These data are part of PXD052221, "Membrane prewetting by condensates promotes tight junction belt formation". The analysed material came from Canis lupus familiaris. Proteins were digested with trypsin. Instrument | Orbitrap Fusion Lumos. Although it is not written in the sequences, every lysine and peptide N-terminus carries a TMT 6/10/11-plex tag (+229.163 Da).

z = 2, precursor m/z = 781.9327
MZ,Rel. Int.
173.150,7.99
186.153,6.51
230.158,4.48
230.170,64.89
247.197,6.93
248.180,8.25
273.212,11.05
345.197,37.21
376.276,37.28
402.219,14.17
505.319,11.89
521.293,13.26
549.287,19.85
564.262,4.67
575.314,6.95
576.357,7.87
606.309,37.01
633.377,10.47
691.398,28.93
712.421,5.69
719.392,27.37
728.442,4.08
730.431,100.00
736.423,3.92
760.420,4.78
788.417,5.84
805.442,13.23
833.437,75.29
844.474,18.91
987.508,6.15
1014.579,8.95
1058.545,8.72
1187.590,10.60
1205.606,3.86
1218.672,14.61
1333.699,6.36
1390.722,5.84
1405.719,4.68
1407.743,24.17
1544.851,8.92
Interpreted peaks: y1 +K at 376.276, y2 +E at 505.319, y3 +A at 576.357, y4 +G at 633.377, y5 +P at 730.431, y6 +N at 844.474, y8 +GL at 1014.579, y10 +GF at 1218.672, b1 +D at 345.197, b2 +G at 402.219, b3 +F at 549.287, b4 +G at 606.309, b5 +L at 719.392, b6 +N at 833.437, b8 +PG at 987.508, b9 +A at 1058.545, b10 +E at 1187.590, y5-H2O at 712.421, a3 at 521.293, a5 at 691.398, a6 at 805.442, tag ion at 230.170
Interpretation: DGFGLNPGAEK
Certainty: confident
Mods: only the fixed ones | Formula: C64[13C]8H113N15[15N]2O21 | Explained intensity: 82% | Backbone bonds with an ion: 10 of 10 | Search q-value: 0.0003 | Protein: A-kinase anchoring protein 9 (AKAP9, A0A8C0T9C7) | Position in protein: 3799-3809 | Species: Canis lupus | Order not shown by the fragments: none